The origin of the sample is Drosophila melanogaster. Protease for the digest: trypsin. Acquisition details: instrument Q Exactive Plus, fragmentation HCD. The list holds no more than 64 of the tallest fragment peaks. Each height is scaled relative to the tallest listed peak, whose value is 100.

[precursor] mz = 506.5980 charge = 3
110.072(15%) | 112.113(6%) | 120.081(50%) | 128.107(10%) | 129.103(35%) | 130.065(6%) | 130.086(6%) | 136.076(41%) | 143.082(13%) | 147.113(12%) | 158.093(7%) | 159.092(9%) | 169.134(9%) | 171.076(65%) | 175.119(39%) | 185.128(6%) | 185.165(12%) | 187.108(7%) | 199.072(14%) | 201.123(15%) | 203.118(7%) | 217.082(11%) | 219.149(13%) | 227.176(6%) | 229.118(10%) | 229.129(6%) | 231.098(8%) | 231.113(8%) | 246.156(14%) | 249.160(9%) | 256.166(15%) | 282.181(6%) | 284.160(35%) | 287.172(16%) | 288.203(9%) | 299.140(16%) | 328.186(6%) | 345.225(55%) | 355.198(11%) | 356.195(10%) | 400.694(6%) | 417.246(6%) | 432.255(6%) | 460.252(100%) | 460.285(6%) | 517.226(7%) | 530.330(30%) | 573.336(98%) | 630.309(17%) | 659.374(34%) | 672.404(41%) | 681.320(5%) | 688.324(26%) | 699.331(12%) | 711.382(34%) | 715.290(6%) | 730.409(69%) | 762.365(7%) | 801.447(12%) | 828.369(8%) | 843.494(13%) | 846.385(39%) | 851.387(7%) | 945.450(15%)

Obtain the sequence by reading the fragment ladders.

The precursor has m/z 506.5980 and charge 3+, which gives a neutral mass of 1516.772 Da.

y-ion ladder, read starting at the C-terminus, from H2O plus a proton (19.018):
y1 175.119: +156.101 = R
y2 246.156: +71.037 = A
y3 345.225: +99.069 = V
y4 460.252: +115.027 = D
y5 573.336: +113.084 = L/I
y6 672.404: +99.068 = V
y7 801.447: +129.043 = E
Delta (MH+ - last y): 716.33 = a stretch of undetermined residues

Start at 1.007 (a proton) and follow the b series from the N-terminus:
b? 517.226: +516.219 = a stretch of undetermined residues
b? 630.309: +113.083 = L/I
b? 846.385: +216.076 = possibly D + T, or E + S (order not shown)
b? 945.450: +99.065 = V

Between the cleavages of b 630.309 and y 801.447, by the precursor mass: 87.03 = S

Partial sequence: {516.219}LSEVLDVAR. Mass does not tell L from I, so L stands for either.

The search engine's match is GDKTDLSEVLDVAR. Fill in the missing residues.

The gap of 516.219 is GDKTD, calculated 516.218.
The whole peptide comes to 1516.773 Da, against 1516.772 measured.

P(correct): 99%
Assigned peaks: y4 at 460.252; y5 at 573.336; y3 at 345.225; y6 at 672.404; y1 at 175.119; b8 at 846.385; b6 at 630.309; y5^2 at 287.172; b9 at 945.450; y2 at 246.156; b7-18 at 699.331; y7 at 801.447; b8-18 at 828.369; b5 at 517.226; y1-17 at 158.093; y2-17 at 229.129; int. VLD at 328.186